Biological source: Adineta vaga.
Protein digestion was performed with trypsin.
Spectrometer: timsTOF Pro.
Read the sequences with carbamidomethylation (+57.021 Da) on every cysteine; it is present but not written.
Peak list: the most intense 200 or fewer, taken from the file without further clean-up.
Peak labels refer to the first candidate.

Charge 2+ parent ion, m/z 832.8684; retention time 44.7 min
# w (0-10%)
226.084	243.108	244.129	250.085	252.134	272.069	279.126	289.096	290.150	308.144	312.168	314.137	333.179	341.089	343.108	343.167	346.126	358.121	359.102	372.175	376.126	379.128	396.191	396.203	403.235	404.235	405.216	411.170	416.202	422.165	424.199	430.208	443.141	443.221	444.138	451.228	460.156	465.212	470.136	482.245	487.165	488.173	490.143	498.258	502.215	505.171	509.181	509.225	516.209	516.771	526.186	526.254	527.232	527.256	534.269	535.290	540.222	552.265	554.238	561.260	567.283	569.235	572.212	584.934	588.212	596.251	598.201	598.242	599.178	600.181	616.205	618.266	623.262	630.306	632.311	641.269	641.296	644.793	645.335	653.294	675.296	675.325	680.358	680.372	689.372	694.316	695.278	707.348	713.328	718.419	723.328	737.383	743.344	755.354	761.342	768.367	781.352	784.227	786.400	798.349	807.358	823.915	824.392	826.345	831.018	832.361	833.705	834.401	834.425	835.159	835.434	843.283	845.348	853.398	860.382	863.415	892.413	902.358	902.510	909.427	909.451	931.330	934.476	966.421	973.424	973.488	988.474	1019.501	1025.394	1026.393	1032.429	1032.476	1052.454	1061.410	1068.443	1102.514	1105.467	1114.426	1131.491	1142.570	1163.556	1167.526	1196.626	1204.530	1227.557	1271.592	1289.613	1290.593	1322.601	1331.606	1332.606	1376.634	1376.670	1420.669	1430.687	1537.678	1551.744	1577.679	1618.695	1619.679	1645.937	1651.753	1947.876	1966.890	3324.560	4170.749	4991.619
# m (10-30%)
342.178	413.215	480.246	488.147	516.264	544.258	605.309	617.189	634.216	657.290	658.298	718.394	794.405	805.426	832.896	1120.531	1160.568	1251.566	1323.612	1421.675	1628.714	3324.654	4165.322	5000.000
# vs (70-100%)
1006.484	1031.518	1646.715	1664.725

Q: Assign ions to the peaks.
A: [(1664.725, "precursor"), (1031.518, "y9"), (605.309, "y5"), (634.216, "b5"), (805.426, "y7"), (1160.568, "y10"), (516.264, "y9²⁺"), (617.189, "b5-NH3"), (718.394, "y6"), (488.147, "b4-NH3"), (289.096, "b2"), (505.171, "b4"), (1376.634, "y12"), (403.235, "y3"), (272.069, "b2-NH3"), (346.126, "internal-SEE"), (616.205, "b5-H2O"), (934.476, "y8"), (534.269, "y4"), (376.126, "b3"), (359.102, "b3-NH3"), (843.283, "b7-NH3"), (290.150, "y2"), (1271.592, "y11-H2O"), (358.121, "b3-H2O"), (498.258, "internal-PESIA"), (314.137, "internal-PES"), (1142.570, "y10-H2O"), (1289.613, "y11"), (1114.426, "b10-NH3"), (487.165, "b4-H2O")]

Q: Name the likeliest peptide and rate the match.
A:
#1 QCSEEPESIAMIDR, probability 0.99

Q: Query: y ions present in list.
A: y2, y3, y4, y5, y6, y7, y8, y9, y10, y11 and y12.

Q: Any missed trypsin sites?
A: There are none.

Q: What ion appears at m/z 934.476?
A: The peak at m/z 934.476 is the ion y8, which here means the last 8 residues (ESIAMIDR), charge 1+.

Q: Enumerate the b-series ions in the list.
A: b2, b3, b4 and b5.